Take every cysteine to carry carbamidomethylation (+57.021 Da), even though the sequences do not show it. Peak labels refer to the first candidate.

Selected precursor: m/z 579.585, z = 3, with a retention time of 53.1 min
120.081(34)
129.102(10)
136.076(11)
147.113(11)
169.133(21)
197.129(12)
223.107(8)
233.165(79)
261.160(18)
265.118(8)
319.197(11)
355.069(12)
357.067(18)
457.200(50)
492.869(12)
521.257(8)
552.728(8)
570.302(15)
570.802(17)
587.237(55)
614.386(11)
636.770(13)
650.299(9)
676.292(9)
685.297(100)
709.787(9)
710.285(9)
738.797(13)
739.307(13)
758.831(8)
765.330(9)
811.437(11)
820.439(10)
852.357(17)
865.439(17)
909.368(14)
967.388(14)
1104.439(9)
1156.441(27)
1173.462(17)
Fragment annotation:
147.11  y1
319.20  y3
521.26  y5
650.30  y6
765.33  y7
852.36  y8
967.39  y9
1104.44  y10
552.73  y10^2
738.80  y13^2
492.87  y13^3
261.16  b2
709.79  b12^2
129.10  y1-H2O
233.17  a2
120.08  imm(F)
710.29  b12^2 M+1
Matches:
1) LFP(ox)VCHDSDESDTAK 0.70

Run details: This one is from Homo sapiens. Conditions of this sample: material: recombinant DNMT3A1 (1-427) in complex with H3Kc36me2 nucleosomes; treatment: EDC/sulfo-NHS cross-linking; extract: gel bands above DNMT3A1 1-427, tryptic digest. Protease for the digest: trypsin. The instrument was Orbitrap Fusion Lumos.